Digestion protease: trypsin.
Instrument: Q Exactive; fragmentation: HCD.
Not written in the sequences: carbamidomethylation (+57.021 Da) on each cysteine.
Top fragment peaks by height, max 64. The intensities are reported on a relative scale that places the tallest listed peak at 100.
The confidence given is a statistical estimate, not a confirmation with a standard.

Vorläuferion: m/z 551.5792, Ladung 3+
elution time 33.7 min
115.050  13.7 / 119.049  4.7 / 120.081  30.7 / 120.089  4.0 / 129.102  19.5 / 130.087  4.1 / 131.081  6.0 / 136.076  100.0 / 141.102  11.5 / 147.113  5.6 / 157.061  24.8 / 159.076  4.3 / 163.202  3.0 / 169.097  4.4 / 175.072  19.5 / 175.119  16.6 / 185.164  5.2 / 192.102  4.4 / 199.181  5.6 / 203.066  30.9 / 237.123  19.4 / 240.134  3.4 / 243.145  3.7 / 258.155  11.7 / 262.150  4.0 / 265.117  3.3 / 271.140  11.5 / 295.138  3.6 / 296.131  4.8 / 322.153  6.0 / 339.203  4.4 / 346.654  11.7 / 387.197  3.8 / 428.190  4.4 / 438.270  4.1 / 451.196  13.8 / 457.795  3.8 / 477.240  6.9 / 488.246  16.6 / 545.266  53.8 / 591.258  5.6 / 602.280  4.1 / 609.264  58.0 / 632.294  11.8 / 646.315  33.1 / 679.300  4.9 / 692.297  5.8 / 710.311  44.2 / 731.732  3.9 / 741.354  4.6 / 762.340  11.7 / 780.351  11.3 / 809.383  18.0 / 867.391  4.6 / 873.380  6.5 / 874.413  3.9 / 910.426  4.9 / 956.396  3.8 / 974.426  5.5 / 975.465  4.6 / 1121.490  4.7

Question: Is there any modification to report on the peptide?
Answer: Yes, modified as follows: a diglycine remnant of ubiquitin on K4 and oxidation on M12.

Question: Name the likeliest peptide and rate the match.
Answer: SDSK[GG]FTYTGTEM[Oxidation]R, very high, 99%

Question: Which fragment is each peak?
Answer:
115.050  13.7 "unassigned" / 119.049  4.7 "unassigned" / 120.081  30.7 "Imm-F" / 120.089  4.0 "unassigned" / 129.102  19.5 "unassigned" / 130.087  4.1 "unassigned" / 131.081  6.0 "internal-TG-CO" / 136.076  100.0 "Imm-Y" / 141.102  11.5 "unassigned" / 147.113  5.6 "unassigned" / 157.061  24.8 "unassigned" / 159.076  4.3 "internal-TG" / 163.202  3.0 "unassigned" / 169.097  4.4 "unassigned" / 175.072  19.5 "a2" / 175.119  16.6 "y1" / 185.164  5.2 "unassigned" / 192.102  4.4 "unassigned" / 199.181  5.6 "unassigned" / 203.066  30.9 "b2" / 237.123  19.4 "internal-TY-CO" / 240.134  3.4 "unassigned" / 243.145  3.7 "unassigned" / 258.155  11.7 "y2-CH4SO" / 262.150  4.0 "unassigned" / 265.117  3.3 "internal-TY" / 271.140  11.5 "unassigned" / 295.138  3.6 "unassigned" / 296.131  4.8 "y5-H2O++" / 322.153  6.0 "y2" / 339.203  4.4 "unassigned" / 346.654  11.7 "y6-H2O++" / 387.197  3.8 "y3-CH4SO" / 428.190  4.4 "y7-H2O++" / 438.270  4.1 "unassigned" / 451.196  13.8 "y3" / 457.795  3.8 "unassigned" / 477.240  6.9 "unassigned" / 488.246  16.6 "y4-CH4SO" / 545.266  53.8 "y5-CH4SO" / 591.258  5.6 "y5-H2O" / 602.280  4.1 "unassigned" / 609.264  58.0 "y5" / 632.294  11.8 "unassigned" / 646.315  33.1 "y6-CH4SO" / 679.300  4.9 "b5" / 692.297  5.8 "y6-H2O" / 710.311  44.2 "y6" / 731.732  3.9 "unassigned" / 741.354  4.6 "unassigned" / 762.340  11.7 "b6-H2O" / 780.351  11.3 "b6" / 809.383  18.0 "unassigned" / 867.391  4.6 "unassigned" / 873.380  6.5 "y7" / 874.413  3.9 "unassigned" / 910.426  4.9 "y8-CH4SO" / 956.396  3.8 "unassigned" / 974.426  5.5 "y8" / 975.465  4.6 "unassigned" / 1121.490  4.7 "y9"

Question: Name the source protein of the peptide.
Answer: Lys-63-specific deubiquitinase BRCC36 (Brcc3, P46737), residues 48 to 60.

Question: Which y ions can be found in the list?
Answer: y1, y2, y3, y5, y6, y7, y8 and y9.

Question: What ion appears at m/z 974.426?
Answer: m/z 974.426 is identified as y8, representing the last 8 residues (TYTGTEMR), charge 1+.